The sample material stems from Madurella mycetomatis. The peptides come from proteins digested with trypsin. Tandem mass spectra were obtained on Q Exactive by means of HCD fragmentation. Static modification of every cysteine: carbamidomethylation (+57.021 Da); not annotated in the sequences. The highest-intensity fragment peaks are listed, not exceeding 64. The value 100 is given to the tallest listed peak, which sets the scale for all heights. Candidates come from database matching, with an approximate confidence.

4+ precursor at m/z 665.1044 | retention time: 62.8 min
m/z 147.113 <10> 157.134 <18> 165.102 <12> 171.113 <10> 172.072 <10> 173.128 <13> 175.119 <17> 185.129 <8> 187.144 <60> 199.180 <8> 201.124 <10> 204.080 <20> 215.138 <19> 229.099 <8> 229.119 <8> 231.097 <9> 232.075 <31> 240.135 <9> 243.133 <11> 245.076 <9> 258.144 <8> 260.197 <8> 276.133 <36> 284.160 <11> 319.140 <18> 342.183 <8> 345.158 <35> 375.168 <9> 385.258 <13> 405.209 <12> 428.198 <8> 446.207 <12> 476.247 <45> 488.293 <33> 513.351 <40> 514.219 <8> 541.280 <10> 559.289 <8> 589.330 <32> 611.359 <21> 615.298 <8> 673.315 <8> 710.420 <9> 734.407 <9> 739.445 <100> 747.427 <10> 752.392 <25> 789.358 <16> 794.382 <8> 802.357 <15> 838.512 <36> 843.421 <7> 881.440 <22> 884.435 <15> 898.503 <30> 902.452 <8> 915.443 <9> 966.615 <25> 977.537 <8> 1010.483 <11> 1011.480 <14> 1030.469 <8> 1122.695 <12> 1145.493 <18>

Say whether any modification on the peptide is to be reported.
No, none to report.

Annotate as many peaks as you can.
147.113 = y1; 187.144 = a2; 215.138 = b2; 345.158 = ICA internal; 375.168 = b3; 428.198 = b4-H2O; 446.207 = b4; 513.351 = y4; 541.280 = b5-H2O; 559.289 = b5; 734.407 = y13^2; 739.445 = y6; 838.512 = y7; 966.615 = y8; 1122.695 = y10

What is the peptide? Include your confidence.
- TICAILENFQTEDGVKVPEPLRK: very strong

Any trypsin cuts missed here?
2 altogether: after K16 and R22.

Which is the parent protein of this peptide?
Serine--tRNA ligase, cytoplasmic (MMYC01_200713, A0A175WDN5), residues 401 to 423.

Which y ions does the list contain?
y1, y4, y6, y7, y8, y10 and y13.